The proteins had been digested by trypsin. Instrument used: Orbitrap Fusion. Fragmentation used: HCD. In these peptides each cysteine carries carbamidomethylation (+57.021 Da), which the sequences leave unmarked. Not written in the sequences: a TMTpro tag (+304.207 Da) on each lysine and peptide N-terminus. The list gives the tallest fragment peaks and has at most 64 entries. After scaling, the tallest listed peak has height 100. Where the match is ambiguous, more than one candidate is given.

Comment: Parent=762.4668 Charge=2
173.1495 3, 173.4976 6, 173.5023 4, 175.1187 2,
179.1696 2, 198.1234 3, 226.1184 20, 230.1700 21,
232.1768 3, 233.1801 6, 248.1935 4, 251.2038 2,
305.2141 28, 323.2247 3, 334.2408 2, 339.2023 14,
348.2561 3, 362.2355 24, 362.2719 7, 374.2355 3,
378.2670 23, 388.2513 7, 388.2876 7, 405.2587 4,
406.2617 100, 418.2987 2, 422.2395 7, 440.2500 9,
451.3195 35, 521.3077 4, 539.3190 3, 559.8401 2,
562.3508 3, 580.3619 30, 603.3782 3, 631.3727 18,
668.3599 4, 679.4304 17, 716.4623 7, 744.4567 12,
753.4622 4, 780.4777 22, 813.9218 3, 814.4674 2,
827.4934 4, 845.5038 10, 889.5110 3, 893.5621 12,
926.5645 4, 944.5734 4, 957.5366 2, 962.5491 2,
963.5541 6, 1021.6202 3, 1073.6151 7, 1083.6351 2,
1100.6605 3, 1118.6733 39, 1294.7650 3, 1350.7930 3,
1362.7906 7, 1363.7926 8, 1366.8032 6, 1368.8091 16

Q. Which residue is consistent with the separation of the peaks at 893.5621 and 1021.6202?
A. The residue matching the gap of 128.0581 is glutamine (Q), residue mass 128.0586.

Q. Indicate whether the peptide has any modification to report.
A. None.

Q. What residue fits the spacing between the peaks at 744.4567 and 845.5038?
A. The residue mass of threonine (T) is 101.0477, which matches the gap of 101.0471.

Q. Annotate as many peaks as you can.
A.
198.1234  int. PQ-CO
226.1184  int. PQ
305.2141  intact tag
339.2023  int. PQL
378.2670  a(1)
406.2617  b(1)
440.2500  int. PQLT
451.3195  y(1)
539.3190  int. PQLTV
559.8401  y(7)^2
562.3508  y(2)-H2O
580.3619  y(2)
603.3782  a(3)
631.3727  b(3)
668.3599  int. PQLTVE
679.4304  y(3)
716.4623  a(4)
744.4567  b(4)
753.4622  parent-H2O^2
780.4777  y(4)
827.4934  b(5)-H2O
845.5038  b(5)
893.5621  y(5)
926.5645  b(6)-H2O
944.5734  b(6)
1021.6202  y(6)
1073.6151  b(7)
1100.6605  y(7)-H2O
1118.6733  y(7)

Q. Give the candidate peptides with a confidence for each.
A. TPQLTVEK [0.99]

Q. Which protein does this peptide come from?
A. NBAS subunit of NRZ tethering complex (Nbas, F1M0U5), residues 868 to 875; number of other genes with the same peptide: 1.

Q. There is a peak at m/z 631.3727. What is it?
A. m/z: 631.3727 | Ion: b(3) | Description: the first 3 residues (TPQ), charge 1+

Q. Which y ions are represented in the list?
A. y1, y2, y3, y4, y5, y6 and y7.

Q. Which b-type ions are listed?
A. b1, b3, b4, b5, b6 and b7.